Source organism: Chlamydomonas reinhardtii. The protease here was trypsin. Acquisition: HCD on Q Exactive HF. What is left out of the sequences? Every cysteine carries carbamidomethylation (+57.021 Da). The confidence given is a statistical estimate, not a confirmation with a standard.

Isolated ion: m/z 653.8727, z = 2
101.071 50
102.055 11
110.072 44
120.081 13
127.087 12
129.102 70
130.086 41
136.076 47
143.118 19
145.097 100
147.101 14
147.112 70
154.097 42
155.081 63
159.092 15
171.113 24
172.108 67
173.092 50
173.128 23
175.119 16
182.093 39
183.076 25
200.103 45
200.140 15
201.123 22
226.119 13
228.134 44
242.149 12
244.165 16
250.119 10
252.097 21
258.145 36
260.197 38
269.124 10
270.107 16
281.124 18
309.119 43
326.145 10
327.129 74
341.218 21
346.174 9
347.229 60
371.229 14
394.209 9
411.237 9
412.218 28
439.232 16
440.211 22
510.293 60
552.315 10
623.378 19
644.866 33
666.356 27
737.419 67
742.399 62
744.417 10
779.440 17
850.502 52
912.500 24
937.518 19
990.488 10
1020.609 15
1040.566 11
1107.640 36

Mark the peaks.
327.13 -> b(4)-NH3 | 129.10 -> y(1)-H2O | 147.11 -> y(1) | 172.11 -> a(2) | 737.42 -> y(6) | 510.29 -> y(4) | 347.23 -> y(3) | 850.50 -> y(7) | 101.07 -> a(1) | 136.08 -> immonium Y | 200.10 -> b(2) | 228.13 -> internal IN | 130.09 -> y(1)-NH3 | 182.09 -> b(2)-H2O | 260.20 -> y(2) | 258.15 -> internal SGL | 1107.64 -> y(10) | 644.87 -> p-H2O(2+) | 666.36 -> b(7)-H2O | 183.08 -> b(2)-NH3 | 171.11 -> internal GL | 173.13 -> internal SL-CO | 201.12 -> internal SL | 440.21 -> b(5)-NH3 | 341.22 -> internal LIN | 623.38 -> y(5) | 143.12 -> internal GL-CO | 779.44 -> b(8)-H2O | 270.11 -> b(3)-NH3 | 439.23 -> b(5)-H2O | 200.14 -> internal IN-CO | 1020.61 -> y(9) | 371.23 -> internal SGLI | 269.12 -> b(3)-H2O | 326.15 -> b(4)-H2O | 552.32 -> b(6)-H2O

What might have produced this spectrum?
QASGLINIYSLK (99%)